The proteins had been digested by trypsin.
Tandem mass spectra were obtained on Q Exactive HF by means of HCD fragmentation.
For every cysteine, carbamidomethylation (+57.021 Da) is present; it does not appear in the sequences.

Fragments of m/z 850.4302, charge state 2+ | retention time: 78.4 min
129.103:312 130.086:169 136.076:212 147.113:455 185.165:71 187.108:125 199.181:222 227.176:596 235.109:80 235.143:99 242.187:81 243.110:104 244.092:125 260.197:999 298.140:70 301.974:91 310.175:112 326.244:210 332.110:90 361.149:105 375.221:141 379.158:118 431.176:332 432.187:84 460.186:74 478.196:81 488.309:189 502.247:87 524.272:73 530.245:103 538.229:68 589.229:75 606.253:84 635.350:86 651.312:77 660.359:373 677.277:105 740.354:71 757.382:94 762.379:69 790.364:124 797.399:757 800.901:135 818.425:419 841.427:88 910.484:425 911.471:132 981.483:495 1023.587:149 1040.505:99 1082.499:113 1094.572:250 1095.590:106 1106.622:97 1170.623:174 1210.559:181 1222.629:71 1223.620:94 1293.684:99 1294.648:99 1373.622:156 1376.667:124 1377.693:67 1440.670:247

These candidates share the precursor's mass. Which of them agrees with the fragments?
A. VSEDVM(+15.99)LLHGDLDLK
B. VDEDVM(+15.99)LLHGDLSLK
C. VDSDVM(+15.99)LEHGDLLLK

A, peptide VSEDVM(+15.99)LLHGDLDLK.

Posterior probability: 0.99
Peak annotations:
147.113	y1
260.197	y2
375.221	y3
488.309	y4
660.359	y6
1023.587	y9
1170.623	y10
635.350	y11++
757.382	y13++
800.901	y14++
187.108	b2
431.176	b4
530.245	b5
677.277	b6
790.364	b7
1040.505	b9
1440.670	b13
129.103	y1-H2O
130.086	y1-NH3
242.187	y2-H2O
1106.622	y10-CH4SO
298.140	b3-H2O
1376.667	b13-CH4SO
502.247	a5
841.427	precursor-H2O++
332.110	internal-SED
Likely interfering peptide: ILVYGATYGGELEDAK (2+), giving b2 227.176, b3 326.244, y10 1082.499, y12 1210.559, y13 1373.622